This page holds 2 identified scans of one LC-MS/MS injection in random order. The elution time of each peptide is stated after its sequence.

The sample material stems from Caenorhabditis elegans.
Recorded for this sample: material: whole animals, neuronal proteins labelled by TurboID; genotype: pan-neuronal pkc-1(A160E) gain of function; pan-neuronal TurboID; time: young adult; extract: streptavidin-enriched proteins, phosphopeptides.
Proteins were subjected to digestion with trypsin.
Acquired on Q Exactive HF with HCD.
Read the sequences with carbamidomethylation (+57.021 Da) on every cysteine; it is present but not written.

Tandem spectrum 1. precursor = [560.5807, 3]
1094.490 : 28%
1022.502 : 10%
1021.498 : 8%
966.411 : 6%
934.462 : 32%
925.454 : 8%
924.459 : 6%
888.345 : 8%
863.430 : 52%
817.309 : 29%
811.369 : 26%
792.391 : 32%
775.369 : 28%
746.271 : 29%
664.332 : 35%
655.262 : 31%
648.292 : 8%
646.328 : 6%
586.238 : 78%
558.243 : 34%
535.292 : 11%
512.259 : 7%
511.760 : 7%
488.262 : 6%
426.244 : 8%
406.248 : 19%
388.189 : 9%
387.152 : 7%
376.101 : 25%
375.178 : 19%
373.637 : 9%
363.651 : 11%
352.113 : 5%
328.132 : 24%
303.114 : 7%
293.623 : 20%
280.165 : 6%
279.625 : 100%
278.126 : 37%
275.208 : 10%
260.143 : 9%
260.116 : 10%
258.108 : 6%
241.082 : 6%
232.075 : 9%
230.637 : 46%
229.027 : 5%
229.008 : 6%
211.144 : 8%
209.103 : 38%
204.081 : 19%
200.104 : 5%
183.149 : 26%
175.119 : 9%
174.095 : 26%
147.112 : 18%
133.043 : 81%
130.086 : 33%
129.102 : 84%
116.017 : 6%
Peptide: HAS[Phospho]PICAAQEEMKK
Confidence in the match: 0.99
Alternatives: n/a
Explained peaks:
mz,ion
147.11,y1+
275.21,y2+
406.25,y3+
535.29,y4+
664.33,y5+
792.39,y6+
863.43,y7+
934.46,y8+
1094.49,y9+
209.10,b2+
376.10,b3+
586.24,b5+
293.62,b5++
746.27,b6+
373.64,b6++
817.31,b7+
888.35,b8+
129.10,y1-H2O+
130.09,y1-NH3+
646.33,y5-H2O+
775.37,y6-NH3+
388.19,y6-NH3++
278.13,b3-H3PO4+
375.18,b4-H3PO4+
488.26,b5-H3PO4+
648.29,b6-H3PO4+
558.24,a5+
183.15,internal-PI-CO
200.10,internal-AQ
204.08,internal-CA-CO
211.14,internal-PI
232.08,internal-CA
258.11,internal-QE
260.14,internal-MK
303.11,internal-CAA
387.15,internal-QEE
133.04,Imm-C(cam)
RT (min): 71.4

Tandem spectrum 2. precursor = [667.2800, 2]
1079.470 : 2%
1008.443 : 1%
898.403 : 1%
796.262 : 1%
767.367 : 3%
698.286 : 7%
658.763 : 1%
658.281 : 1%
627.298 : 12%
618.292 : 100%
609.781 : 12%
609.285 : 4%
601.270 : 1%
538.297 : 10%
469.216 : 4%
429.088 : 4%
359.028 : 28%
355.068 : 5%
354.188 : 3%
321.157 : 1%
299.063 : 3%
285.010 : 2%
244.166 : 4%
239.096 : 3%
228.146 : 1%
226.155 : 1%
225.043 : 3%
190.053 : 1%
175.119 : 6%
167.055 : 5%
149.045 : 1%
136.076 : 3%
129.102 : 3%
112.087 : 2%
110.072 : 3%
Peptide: RAGS[Phospho]DNDLSYR
Confidence in the match: 0.99
Alternatives: n/a
Explained peaks:
mz,ion
175.12,y1+
538.30,y4+
767.37,y6+
228.15,b2+
796.26,b7+
321.16,y2-NH3+
1008.44,y9-H3PO4+
1079.47,y10-H3PO4+
354.19,b4-H3PO4+
469.22,b5-H3PO4+
698.29,b7-H3PO4+
898.40,b9-H3PO4+
618.29,prec-H3PO4++
658.28,prec-H2O++
658.76,prec-NH3++
112.09,Imm-R-NH3
136.08,Imm-Y
RT (min): 63.4